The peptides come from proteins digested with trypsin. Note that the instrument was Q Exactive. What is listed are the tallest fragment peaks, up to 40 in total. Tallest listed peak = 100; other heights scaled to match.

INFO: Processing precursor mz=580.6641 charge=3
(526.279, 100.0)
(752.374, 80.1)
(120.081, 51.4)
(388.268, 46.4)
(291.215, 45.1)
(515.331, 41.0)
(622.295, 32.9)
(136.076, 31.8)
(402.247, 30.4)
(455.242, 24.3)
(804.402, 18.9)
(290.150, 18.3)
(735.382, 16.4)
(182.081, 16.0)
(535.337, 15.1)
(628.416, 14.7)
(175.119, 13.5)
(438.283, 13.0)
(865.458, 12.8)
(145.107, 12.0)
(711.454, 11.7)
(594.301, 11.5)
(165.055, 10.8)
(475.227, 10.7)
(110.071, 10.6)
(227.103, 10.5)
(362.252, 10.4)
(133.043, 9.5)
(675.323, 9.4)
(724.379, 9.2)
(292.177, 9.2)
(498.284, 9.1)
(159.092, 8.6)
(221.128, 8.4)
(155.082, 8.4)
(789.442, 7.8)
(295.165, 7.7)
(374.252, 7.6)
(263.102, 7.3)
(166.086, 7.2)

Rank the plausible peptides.
(itraq4)-GSLIITFDVDFPK(itraq4)
Chance of being right: 0.99

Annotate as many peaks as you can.
immonium F = 120.081, y(1) = 291.215, a(3) = 374.252, y(2) = 388.268, b(3) = 402.247, b(4) = 515.331, y(3) = 535.337, b(5) = 628.416, b(6)-H2O = 711.454

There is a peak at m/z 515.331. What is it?
Assignment for m/z 515.331: b(4), i.e. the first 4 residues (GSLI), charge 1+.